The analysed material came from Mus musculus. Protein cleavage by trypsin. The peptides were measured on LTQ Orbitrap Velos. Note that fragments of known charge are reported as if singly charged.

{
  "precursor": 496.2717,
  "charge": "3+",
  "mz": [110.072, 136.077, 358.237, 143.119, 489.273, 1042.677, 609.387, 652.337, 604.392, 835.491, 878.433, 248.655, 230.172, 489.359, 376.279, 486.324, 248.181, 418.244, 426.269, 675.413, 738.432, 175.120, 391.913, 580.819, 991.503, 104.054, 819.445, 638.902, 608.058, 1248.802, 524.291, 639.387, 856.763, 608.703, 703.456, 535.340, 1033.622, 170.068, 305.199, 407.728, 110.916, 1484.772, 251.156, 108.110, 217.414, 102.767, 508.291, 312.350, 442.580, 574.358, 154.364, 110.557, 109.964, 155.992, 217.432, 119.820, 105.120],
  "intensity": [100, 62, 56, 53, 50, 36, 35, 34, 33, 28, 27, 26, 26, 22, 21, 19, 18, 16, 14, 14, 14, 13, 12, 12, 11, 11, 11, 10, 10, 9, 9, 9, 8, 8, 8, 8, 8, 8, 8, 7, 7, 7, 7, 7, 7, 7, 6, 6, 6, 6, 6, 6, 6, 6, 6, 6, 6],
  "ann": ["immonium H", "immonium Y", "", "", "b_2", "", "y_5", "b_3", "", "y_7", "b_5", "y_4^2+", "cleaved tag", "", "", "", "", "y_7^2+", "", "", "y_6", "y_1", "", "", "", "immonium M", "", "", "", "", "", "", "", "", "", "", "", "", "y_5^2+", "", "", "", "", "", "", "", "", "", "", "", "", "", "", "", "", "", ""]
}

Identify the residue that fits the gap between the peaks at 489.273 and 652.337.
Between the peaks lies a gap of 163.064, matching tyrosine (Y), for which the residue mass is 163.063.

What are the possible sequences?
[+229.1629]-QMYPELHIAR (prob. 99%)

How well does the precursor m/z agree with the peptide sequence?
Computed m/z 496.2728, giving -2.2 ppm error.

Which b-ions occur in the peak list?
b2, b3 and b5.

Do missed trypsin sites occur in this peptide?
None.

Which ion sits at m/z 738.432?
The peak at m/z 738.432 comes from y_6, that is, the last 6 residues (ELHIAR), charge 1+.